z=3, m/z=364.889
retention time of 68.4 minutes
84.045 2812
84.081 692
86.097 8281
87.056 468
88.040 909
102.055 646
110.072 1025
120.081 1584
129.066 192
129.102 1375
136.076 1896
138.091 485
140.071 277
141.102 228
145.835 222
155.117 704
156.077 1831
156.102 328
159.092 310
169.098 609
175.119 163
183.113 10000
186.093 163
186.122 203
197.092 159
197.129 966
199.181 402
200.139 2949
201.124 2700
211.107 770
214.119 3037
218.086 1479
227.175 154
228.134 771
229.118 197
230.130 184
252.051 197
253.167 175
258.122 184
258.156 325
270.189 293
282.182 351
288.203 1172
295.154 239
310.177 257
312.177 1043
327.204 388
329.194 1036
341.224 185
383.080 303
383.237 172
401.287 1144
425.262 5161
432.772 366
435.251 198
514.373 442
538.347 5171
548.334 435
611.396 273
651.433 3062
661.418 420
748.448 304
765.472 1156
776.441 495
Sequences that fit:
  EVVNLLLRH, 99%
Molecular formula: C49H85N15O13
Calculated mass: 1091.6451 Da
Share of listed intensity explained: 59%
Backbone bonds with an ion: 7 of 8
Protein: Poly [ADP-ribose] polymerase tankyrase-2 (TNKS2, Q9H2K2)
Residues: 105-113
Observed mass: 1091.645 Da
Assignments: 156.08 [y1 +H], 312.18 [y2 +R], 425.26 [y3 +L], 538.35 [y4 +L], 651.43 [y5 +L], 765.47 [y6 +N], 383.24 [y6(2+)], 432.77 [y7(2+) +V], 229.12 [b2 +EV], 295.15 [y2-NH3], 748.45 [y6-NH3], 211.11 [b2-H2O], 310.18 [b3-H2O], 102.06 [a1], 201.12 [a2], 186.12 [internal VN-CO], 199.18 [internal LL-CO], 200.14 [internal NL-CO], 214.12 [internal VN], 227.18 [internal LL], 228.13 [internal NL], 327.20 [internal VNL], 84.05 [immonium E-H2O], 86.10 [immonium L/I], 87.06 [immonium N], 110.07 [immonium H]

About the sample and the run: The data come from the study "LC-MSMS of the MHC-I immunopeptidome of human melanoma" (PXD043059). The material is from Homo sapiens. Recorded for this sample: extract: MHC class I immunoprecipitated peptides. Keep in mind that nobody digested this sample with a protease before measuring it. Source instrument: orbitrap.